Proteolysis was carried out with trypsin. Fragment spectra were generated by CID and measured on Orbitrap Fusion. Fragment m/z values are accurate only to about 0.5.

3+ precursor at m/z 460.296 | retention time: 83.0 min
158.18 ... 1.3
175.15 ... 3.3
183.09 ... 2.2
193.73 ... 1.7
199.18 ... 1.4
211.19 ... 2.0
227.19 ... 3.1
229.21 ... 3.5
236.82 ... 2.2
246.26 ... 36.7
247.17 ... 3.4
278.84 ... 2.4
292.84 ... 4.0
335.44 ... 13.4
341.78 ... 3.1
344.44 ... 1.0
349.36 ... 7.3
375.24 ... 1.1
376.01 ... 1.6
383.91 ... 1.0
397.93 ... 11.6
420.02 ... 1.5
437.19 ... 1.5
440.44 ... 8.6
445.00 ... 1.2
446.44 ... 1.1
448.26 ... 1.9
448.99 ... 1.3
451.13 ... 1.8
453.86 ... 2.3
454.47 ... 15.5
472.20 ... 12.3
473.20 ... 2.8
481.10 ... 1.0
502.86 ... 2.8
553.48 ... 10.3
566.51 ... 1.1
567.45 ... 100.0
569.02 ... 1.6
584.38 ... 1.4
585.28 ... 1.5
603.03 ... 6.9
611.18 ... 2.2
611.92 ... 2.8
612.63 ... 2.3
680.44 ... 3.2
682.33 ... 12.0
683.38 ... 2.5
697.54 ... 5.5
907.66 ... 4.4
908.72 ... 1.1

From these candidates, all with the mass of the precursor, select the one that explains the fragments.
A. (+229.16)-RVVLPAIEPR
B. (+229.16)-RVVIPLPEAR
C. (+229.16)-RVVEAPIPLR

Option B, (+229.16)-RVVIPLPEAR. Totals of matched b and y ions: 12 for A, 20 for B and 7 for C.

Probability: 0.99
Annotation: 175.15 [y1]; 229.21 [y2-NH3]; 236.82 [y4++]; 246.26 [y2]; 292.84 [b3++]; 341.78 [y6++]; 349.36 [b4++]; 397.93 [b5++]; 472.20 [y4]; 473.20 [y4 13C]; 502.86 [b7++]; 567.45 [b8++]; 603.03 [b9++]; 680.44 [b4-NH3]; 682.33 [y6]; 683.38 [y6 13C]; 697.54 [b4]; 907.66 [b6]; 908.72 [b6 13C]